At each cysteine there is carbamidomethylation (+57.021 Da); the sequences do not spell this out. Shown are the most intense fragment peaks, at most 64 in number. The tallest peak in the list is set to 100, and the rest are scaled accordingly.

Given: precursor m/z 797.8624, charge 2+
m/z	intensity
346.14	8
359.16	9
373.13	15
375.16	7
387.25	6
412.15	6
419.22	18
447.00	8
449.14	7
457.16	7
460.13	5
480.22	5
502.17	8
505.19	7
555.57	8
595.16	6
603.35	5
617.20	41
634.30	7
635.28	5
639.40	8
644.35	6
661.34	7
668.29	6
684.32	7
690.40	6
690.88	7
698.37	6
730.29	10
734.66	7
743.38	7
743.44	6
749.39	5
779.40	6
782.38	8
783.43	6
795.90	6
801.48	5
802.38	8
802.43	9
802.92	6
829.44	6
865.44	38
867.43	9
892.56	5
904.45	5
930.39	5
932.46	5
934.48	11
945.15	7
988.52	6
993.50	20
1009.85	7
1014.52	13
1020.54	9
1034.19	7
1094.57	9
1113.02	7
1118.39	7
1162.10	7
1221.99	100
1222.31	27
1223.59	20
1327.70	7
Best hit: (+26.02)-CWEDIFDAISNAK
Confidence: 0.90
Mods: an acetaldehyde adduct on the N-terminus | Monoisotopic mass: 1593.7133 Da | Explained intensity: 20% | Order not fixed by the main ion series: C1-W2, F6-D7, A8-I9, S10-K13
Peak annotations: y4 at 419.22, y6 at 603.35, y8 at 865.44, b2 at 373.13, b3 at 502.17, b4 at 617.20, b5 at 730.29

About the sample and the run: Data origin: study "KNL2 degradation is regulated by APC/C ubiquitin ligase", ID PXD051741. Taxonomy: Arabidopsis thaliana. Sample conditions: extract: IgG bead affinity purification, in-gel tryptic digest. Digestion enzyme: trypsin. Instrument of acquisition: maXis.